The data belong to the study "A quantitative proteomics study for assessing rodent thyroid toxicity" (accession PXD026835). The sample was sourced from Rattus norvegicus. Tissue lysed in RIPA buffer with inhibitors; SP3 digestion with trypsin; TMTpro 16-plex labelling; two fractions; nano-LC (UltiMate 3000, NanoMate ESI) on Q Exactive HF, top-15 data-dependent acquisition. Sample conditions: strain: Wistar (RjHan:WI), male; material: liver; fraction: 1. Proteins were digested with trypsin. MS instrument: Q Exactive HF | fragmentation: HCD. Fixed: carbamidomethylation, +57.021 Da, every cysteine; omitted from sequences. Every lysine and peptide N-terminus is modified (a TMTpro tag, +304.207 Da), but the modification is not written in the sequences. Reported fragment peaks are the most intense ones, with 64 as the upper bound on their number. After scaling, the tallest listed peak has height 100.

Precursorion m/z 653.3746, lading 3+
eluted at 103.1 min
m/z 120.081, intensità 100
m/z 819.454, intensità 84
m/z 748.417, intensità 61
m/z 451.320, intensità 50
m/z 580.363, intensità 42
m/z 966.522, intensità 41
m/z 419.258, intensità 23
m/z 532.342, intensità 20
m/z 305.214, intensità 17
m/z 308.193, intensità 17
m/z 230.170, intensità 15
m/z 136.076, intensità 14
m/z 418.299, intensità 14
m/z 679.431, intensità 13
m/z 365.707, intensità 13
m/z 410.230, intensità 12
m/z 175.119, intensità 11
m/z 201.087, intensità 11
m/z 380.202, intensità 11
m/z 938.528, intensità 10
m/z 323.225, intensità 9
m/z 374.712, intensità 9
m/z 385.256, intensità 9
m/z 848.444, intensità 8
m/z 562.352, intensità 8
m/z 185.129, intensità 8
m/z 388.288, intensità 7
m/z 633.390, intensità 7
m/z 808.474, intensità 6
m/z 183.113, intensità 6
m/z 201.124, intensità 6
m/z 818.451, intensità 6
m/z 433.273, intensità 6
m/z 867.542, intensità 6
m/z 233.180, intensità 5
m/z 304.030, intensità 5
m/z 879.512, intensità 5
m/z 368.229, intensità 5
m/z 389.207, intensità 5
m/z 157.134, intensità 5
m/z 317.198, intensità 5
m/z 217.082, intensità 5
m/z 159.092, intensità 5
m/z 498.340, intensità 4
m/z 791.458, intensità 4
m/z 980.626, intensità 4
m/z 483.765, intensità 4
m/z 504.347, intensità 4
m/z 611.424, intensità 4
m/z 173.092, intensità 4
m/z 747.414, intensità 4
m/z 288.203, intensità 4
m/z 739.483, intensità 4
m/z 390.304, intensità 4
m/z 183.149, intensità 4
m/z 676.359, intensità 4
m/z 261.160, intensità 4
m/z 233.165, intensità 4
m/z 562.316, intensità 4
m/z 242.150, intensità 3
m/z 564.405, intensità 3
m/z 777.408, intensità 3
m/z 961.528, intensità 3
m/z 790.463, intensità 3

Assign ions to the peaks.
451.320 [y1+], 580.363 [y2+], 679.431 [y3+], 808.474 [y4+], 879.512 [y5+], 419.258 [b1+], 532.342 [b2+], 633.390 [b3+], 748.417 [b4+], 819.454 [b5+], 966.522 [b6+], 562.352 [y2-H2O+], 790.463 [y4-H2O+], 504.347 [a2+], 791.458 [a5+], 938.528 [a6+], 157.134 [internal LA-CO], 173.092 [internal AE-CO], 185.129 [internal LA], 201.087 [internal AE], 217.082 [internal TD], 233.165 [internal FL-CO], 261.160 [internal FL], 120.081 [immonium F], 305.214 [intact tag]

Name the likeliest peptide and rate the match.
#1 NLTDAFLAEVEK	99%